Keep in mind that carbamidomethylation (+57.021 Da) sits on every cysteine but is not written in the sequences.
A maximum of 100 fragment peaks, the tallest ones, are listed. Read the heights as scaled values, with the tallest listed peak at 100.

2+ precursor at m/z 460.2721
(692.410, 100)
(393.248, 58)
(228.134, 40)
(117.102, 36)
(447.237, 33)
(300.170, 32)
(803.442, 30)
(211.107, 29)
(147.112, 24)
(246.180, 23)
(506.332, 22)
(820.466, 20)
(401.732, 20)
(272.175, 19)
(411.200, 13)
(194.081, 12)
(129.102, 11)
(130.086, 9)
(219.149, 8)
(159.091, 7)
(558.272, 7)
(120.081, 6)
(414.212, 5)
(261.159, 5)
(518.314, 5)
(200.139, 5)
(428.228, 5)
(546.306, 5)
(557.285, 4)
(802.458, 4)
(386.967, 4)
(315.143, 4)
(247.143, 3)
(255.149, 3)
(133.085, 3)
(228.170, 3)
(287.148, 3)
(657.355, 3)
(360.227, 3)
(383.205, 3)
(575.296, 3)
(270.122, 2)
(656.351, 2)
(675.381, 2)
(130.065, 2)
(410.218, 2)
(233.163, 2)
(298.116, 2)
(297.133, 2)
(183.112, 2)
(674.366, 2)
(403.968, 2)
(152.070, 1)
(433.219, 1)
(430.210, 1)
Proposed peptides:
1. VQWIFVK, firm, 99%
Modifications: none | Formula: C47H70N10O9 | Protein's organism: Homo sapiens | Residues the ladder does not order: none
Assignments:
  120.081 imm(F)
  129.102 y1-18
  130.086 y1-17
  147.112 y1
  159.091 imm(W)
  200.139 a2
  211.107 b2-17
  219.149 internal FV-28
  228.134 b2
  228.170 y2-18
  233.163 internal IF-28
  246.180 y2
  247.143 internal FV
  261.159 internal IF
  272.175 internal WI-28
  287.148 internal QW-28
  300.170 internal WI
  315.143 internal QW
  360.227 internal IFV
  393.248 y3
  414.212 b3
  428.228 internal QWI
  447.237 internal WIF
  506.332 y4
  546.306 internal WIFV
  575.296 internal QWIF
  656.351 b5-18
  674.366 b5
  675.381 y5-17
  692.410 y5
  803.442 y6-17
  820.466 y6

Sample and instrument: The sample comes from Homo sapiens. Which fragmentation method? HCD.